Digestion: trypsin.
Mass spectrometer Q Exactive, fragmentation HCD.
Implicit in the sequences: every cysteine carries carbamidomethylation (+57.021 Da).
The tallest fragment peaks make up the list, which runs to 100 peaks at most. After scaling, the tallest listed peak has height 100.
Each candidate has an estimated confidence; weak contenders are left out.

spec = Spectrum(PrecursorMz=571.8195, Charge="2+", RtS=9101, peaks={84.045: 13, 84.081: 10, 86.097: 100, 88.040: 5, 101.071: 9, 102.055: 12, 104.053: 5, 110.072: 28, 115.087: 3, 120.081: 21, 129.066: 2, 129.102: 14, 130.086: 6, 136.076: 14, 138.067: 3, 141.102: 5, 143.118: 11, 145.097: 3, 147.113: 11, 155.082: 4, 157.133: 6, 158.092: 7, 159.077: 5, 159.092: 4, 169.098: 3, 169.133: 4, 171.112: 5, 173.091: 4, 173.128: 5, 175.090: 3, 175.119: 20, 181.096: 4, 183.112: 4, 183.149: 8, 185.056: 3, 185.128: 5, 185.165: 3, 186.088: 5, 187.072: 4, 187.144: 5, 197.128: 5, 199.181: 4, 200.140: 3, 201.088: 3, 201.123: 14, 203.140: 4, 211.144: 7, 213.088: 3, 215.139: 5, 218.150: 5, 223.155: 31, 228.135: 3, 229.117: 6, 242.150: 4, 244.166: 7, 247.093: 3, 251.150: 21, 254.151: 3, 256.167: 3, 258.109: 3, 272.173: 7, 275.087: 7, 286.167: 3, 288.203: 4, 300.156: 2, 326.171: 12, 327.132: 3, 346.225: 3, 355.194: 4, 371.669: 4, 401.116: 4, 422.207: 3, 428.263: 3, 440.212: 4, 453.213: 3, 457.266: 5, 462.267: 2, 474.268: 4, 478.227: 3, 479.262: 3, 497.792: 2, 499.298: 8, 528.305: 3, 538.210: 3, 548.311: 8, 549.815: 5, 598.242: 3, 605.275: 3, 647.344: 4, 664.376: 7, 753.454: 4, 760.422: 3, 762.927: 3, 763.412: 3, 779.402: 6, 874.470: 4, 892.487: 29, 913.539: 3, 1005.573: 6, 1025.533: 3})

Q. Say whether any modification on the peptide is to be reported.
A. No, none to report.

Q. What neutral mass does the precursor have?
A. Mass (neutral) 1141.624 Da, computed as (m/z − 1.00728) × 2.

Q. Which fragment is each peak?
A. 175.119 (y_1 +R) | 664.376 (y_6) | 779.402 (y_7 +D) | 892.487 (y_8 +L) | 1005.573 (y_9 +I) | 251.150 (b_2 +HI) | 479.262 (b_4 +LD) | 158.092 (y_1-NH3) | 874.470 (y_8-H2O) | 346.225 (b_3-H2O) | 223.155 (a_2) | 157.133 (internal-LA-CO) | 185.128 (internal-LA) | 201.123 (internal-LD-CO) | 229.117 (internal-LD) | 256.167 (internal-LAA) | 300.156 (internal-DLA) | 86.097 (imm. L/I) | 88.040 (imm. D) | 110.072 (imm. H) | 120.081 (imm. F)

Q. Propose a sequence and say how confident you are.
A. HILDLAAFSR (confidence 99%)

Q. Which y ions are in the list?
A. y1, y6, y7, y8 and y9.

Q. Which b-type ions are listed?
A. b2 and b4.